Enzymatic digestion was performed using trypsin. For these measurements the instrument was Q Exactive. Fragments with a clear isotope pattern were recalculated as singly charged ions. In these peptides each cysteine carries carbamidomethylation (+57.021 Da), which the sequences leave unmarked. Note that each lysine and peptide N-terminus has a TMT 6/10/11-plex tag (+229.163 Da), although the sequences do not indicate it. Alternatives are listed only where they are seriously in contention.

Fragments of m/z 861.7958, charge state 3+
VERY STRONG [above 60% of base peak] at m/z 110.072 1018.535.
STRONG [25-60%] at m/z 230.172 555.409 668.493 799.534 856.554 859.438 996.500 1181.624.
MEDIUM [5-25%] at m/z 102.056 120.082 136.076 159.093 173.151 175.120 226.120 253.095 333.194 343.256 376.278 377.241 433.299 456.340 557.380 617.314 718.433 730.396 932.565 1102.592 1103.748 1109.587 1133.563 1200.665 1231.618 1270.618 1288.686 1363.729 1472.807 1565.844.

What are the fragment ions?
175.120	y1 +R
1018.535	y9
1133.563	y10 +D
1270.618	y11 +H
343.256	b1 +L
456.340	b2 +L
555.409	b3 +V
668.493	b4 +I
799.534	b5 +M
856.554	b6 +G
1200.665	b9 +PCS
1565.844	b12 +IHD
226.120	internal PQ
253.095	internal HD
102.056	imm(E)
110.072	imm(H)
136.076	imm(Y)
230.172	intact tag

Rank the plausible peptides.
LLVIMGPCSIHDPQAALEYAR
Est. probability: 99%

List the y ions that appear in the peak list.
y1, y9, y10 and y11.

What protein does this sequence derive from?
Phospho-2-dehydro-3-deoxyheptonate aldolase (aroG2, Q0K2A7), residues 75 to 95.